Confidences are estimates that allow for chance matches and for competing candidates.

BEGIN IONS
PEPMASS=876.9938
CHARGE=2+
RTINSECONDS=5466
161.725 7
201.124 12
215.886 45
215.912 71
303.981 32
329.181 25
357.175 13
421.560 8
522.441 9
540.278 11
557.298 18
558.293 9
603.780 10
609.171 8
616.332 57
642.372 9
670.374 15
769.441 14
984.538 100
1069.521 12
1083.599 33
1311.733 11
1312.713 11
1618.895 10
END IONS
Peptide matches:
#1 SLQLDIVPASIPGSEVK [90%]
Modified residues: none | Calculated mass: 1751.9669 Da | Intensity explained: 54% | Cleavages seen: 7 of 16 | Species: Bos taurus | Measured neutral mass: 1751.973 Da | Residues whose order the peaks leave open: S1-L2, P8-I11, P12-K17
Explained peaks: 201.124 b2 | 329.181 b3 | 357.175 int QLD | 557.298 b5 | 616.332 y6 | 670.374 b6 | 769.441 b7 | 984.538 y10 | 1083.599 y11 | 1311.733 y13

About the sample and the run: This one is from Bos taurus. Sample details: material: hypothalamic arcuate nucleus. Proteins were cut into peptides with trypsin. Fragmentation: HCD; instrument: Q Exactive HF.